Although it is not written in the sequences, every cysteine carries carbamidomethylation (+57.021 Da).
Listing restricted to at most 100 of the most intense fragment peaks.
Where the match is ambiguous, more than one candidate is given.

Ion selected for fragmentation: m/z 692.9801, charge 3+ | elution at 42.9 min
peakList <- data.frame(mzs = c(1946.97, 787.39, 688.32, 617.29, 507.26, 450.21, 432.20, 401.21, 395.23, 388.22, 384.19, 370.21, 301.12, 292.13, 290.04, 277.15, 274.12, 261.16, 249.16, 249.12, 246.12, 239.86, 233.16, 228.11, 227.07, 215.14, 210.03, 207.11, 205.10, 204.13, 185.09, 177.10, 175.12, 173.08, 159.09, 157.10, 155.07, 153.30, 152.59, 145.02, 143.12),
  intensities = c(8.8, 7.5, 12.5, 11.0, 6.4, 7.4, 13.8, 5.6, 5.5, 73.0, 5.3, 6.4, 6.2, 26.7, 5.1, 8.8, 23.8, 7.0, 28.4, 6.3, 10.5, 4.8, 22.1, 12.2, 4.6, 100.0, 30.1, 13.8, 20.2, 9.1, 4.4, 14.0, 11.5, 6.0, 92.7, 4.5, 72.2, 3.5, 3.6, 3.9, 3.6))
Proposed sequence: YIFTIDDDCFVANDPSGK (confidence 90%)
Modified residues: only the fixed ones | Precursor error: +1.9 ppm | Share of listed intensity explained: 23% | Bond coverage: 6 of 17 | Taxon: Glycine max | Observed mass: 2075.918 Da
Peaks accounted for:
mz,ion
204.13,y2
388.22,y4
617.29,y6
688.32,y7
787.39,y8
277.15,b2
370.21,y4-H2O
507.26,b4-H2O
249.16,a2

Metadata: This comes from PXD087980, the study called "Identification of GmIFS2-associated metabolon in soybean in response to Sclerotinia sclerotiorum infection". Sample from Glycine max. Experimental condition: strain: Williams 82; material: stem; genotype: GmIFS2-YFP transgenic; treatment: Sclerotinia sclerotiorum infection; extract: anti-GFP co-immunoprecipitation. The protein sample was treated with trypsin for digestion. Mass spectrometer used: Q Exactive.